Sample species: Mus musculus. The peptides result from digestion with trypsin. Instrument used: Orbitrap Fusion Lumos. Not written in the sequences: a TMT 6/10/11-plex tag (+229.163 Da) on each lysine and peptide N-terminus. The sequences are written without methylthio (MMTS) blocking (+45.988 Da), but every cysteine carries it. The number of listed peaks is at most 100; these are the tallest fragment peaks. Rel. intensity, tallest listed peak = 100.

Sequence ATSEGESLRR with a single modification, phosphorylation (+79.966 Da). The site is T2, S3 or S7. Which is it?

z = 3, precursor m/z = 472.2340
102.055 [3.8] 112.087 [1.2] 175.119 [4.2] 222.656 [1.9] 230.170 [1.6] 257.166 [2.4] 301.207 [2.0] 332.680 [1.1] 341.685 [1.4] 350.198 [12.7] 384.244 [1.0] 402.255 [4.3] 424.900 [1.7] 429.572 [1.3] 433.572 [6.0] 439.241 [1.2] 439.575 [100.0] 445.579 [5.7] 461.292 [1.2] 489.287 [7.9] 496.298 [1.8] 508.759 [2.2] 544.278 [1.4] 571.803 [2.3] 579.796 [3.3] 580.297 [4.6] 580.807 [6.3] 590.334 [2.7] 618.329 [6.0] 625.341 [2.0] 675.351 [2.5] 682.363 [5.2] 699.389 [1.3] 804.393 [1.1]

b3 at 489.287, b4 at 618.329 and b5 at 675.351 will fit S7 but will not fit S3. When tested against b2 at 402.255, b3 at 489.287 and b4 at 618.329, the placement at S7 holds and the placement at T2 does not. Position of the modification: S7. Written out: ATSEGES(+79.97)LRR.

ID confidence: 99%
Interpreted peaks: 439.575 is prec-H3PO4 3+; 350.198 is y6-H3PO4 2+; 489.287 is b3; 618.329 is b4; 402.255 is b2; 175.119 is y1; 102.055 is E immonium; 590.334 is a4; 675.351 is b5; 257.166 is y4-H3PO4 2+; 571.803 is b9-H3PO4 2+; 508.759 is y9-H3PO4 2+; 301.207 is b1; 222.656 is y3 2+; 230.170 is cleaved tag; 699.389 is y6-H3PO4; 112.087 is R-NH3 immonium; 461.292 is a3; 804.393 is b6; 384.244 is b2-H2O